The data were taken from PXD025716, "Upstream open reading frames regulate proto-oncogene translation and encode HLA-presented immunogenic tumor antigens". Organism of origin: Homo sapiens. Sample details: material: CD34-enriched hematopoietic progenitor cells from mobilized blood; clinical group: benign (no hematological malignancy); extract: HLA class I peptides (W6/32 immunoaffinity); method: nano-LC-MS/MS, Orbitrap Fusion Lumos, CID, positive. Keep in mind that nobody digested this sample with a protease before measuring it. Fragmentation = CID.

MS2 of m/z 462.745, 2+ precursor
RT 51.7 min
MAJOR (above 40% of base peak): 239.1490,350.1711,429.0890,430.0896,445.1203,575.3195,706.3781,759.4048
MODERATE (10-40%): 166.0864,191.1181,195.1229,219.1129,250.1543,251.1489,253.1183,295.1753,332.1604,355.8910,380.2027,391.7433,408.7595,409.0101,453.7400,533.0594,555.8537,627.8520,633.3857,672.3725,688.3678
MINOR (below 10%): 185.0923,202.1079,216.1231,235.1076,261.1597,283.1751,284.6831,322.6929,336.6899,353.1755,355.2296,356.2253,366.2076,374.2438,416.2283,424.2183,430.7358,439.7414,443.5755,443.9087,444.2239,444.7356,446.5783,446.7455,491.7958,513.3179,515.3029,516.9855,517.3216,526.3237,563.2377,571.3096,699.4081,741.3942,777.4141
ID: FAKDLPSF
Certainty: 99%
Next best: none
Calculated mass: 923.4753 Da
Explained intensity: 44%
Backbone bonds with an ion: 5 of 7
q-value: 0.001
Protein match: Capping protein-inhibiting regulator of actin dynamics (CRACD, Q6ZU35)
Residues: 791-798
Organism: Homo sapiens
Measured neutral mass: 923.475 Da
Order not shown by the fragments: K3-L5
Assignments: 166.0864 = y1, 253.1183 = y2, 350.1711 = y3, 706.3781 = y6, 777.4141 = y7, 219.1129 = b2, 575.3195 = b5, 672.3725 = b6, 336.6899 = b6++, 759.4048 = b7, 380.2027 = b7++, 235.1076 = y2-H2O, 332.1604 = y3-H2O, 688.3678 = y6-H2O, 444.2239 = b4-H2O, 741.3942 = b7-H2O, 191.1181 = a2, 453.7400 = precursor-H2O++, 185.0923 = int PS